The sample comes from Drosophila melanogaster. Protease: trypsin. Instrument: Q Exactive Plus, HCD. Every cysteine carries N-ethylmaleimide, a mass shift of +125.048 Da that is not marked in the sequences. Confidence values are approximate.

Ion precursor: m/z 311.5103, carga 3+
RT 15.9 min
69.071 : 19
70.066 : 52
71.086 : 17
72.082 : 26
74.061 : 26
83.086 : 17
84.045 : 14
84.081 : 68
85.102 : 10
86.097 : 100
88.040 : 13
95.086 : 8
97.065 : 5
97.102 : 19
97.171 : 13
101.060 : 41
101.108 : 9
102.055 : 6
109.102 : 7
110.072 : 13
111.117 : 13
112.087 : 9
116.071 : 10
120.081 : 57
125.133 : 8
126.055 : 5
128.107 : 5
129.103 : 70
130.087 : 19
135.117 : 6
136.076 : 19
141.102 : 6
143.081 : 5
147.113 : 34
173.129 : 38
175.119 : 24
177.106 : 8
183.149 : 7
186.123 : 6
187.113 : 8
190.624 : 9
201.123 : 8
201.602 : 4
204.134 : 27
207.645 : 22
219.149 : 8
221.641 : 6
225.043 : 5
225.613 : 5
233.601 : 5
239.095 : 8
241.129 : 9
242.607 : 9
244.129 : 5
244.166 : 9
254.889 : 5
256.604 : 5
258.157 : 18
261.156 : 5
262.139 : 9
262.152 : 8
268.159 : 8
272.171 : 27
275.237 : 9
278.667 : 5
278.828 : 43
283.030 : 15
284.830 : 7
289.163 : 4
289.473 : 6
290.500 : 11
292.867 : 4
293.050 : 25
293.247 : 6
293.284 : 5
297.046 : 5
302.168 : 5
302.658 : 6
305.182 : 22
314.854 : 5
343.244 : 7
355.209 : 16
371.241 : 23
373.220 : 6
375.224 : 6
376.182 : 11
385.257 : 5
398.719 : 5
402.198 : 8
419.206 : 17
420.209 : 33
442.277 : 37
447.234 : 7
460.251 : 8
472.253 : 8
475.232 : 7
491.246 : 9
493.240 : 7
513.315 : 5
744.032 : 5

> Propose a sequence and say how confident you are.
  TRLAADTGK: 99%

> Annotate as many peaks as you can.
74.061 y1++ | 84.081 Imm-K-NH3 | 86.097 Imm-L/I | 88.040 Imm-D | 101.108 Imm-K | 112.087 Imm-R-NH3 | 129.103 y1-H2O | 130.087 y1-NH3 | 147.113 y1 | 186.123 b3++ | 201.602 y4-H2O++ | 204.134 y2 | 221.641 b4++ | 241.129 b2-NH3 | 258.157 b2 | 305.182 y3 | 343.244 a3 | 371.241 b3 | 402.198 y4-H2O | 420.209 y4 | 442.277 b4 | 491.246 y5 | 513.315 b5

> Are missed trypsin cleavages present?
Cleavage was missed after R2, for a total of 1.